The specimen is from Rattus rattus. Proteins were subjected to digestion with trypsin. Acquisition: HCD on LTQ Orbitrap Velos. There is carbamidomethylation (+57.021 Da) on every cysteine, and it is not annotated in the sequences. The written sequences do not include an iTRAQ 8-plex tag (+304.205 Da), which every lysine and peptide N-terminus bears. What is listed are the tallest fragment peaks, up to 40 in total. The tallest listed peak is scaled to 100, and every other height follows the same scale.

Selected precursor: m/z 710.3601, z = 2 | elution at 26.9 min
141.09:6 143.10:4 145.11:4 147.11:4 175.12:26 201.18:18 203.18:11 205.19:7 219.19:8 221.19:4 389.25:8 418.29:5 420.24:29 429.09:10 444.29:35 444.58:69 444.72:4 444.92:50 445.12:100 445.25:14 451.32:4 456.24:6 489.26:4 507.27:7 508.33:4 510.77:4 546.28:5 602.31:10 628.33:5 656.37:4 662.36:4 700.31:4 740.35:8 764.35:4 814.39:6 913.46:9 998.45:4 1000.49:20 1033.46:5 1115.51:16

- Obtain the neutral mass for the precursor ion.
  1418.706 Da, from (m/z − 1.00728) × 2.

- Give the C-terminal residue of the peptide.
  Arginine, R.

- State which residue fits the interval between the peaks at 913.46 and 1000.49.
  The match is serine (S): gap 87.03, residue mass 87.03.

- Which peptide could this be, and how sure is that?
  1. DSPCPDGIVR | high

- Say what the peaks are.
  y4 444.29, b1 420.24, y1 175.12, y9 1000.49, y8 913.46, b2 507.27, b7 1033.46, b4 764.35, y6 656.37, b2-H2O 489.26